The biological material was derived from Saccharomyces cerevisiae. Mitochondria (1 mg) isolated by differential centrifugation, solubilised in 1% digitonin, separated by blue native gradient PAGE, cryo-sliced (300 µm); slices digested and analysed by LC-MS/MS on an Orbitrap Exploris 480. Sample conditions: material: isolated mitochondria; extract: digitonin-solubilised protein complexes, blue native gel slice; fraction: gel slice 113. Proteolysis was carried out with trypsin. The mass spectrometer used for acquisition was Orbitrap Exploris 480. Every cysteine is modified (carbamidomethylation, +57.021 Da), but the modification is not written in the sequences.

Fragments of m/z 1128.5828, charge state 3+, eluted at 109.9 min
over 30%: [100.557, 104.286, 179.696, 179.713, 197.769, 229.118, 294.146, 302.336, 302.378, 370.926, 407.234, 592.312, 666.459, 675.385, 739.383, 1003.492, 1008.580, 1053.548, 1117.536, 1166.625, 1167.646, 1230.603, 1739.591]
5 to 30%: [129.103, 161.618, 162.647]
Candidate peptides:
* KPTILILDEATSALDVESEGAINYTFGQLM[Oxidation]K | 0.90
Modified residues: oxidation on M30
Formula: C150H243N35O51S
Precursor error: +1.4 ppm
Cleavages seen: 8 of 30
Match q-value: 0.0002
Taxon: Saccharomyces cerevisiae
Neutral mass: 3382.727 Da
Peak labels:
  739.383 y6
  1117.536 y9
  407.234 y3
  592.312 y5
  666.459 b6
  1003.492 y8
  294.146 y2
  1230.603 y10
  675.385 y6-CH4SO
  1166.625 y10-CH4SO
  229.118 internal LD
  129.103 y1-H2O